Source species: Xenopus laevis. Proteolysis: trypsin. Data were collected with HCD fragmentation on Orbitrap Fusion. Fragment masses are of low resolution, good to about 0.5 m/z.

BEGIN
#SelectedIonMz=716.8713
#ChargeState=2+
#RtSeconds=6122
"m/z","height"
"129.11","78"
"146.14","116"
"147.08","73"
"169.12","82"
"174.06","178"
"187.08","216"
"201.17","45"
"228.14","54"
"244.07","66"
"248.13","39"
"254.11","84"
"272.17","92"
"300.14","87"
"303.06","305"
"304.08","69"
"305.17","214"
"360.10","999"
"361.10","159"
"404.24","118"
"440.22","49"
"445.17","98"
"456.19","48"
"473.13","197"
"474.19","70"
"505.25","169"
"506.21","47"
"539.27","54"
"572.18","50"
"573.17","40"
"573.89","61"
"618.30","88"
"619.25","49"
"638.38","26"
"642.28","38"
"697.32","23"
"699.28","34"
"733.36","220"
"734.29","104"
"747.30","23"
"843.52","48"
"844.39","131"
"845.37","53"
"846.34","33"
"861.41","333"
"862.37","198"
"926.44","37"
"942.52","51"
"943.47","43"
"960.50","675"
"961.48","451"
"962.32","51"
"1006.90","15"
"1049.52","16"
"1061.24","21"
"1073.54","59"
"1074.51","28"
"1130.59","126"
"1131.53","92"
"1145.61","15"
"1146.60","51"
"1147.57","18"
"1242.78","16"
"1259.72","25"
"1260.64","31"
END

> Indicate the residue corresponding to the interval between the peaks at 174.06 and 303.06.
Spacing 129.00 -> glutamate (E), residue mass 129.04.

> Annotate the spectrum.
147.08: y1 +K
248.13: y2 +T
305.17: y3 +G
404.24: y4 +V
505.25: y5 +T
618.30: y6 +I
733.36: y7 +D
861.41: y8 +Q
960.50: y9 +V
1073.54: y10 +I
1130.59: y11 +G
1259.72: y12 +E
174.06: b1 +(ac)-M
303.06: b2 +E
360.10: b3 +G
473.13: b4 +I
572.18: b5 +V
129.11: y1-H2O
843.52: y8-H2O
844.39: y8-NH3
942.52: y9-H2O
456.19: b4-NH3
146.14: a1
445.17: a4
361.10: b3 M+1
474.19: b4 M+1
506.21: y5 M+1
734.29: y7 M+1
845.37: y8-NH3 M+1
862.37: y8 M+1
961.48: y9 M+1
1074.51: y10 M+1
1131.53: y11 M+1

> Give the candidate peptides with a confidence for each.
(ac)-MEGIVQDITVGTK, probability 0.99

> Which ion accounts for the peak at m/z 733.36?
m/z 733.36 is assigned as y7, that is, the last 7 residues (DITVGTK), charge 1+.

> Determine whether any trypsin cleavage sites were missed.
Count: 0.

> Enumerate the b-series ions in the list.
b1, b2, b3, b4 and b5.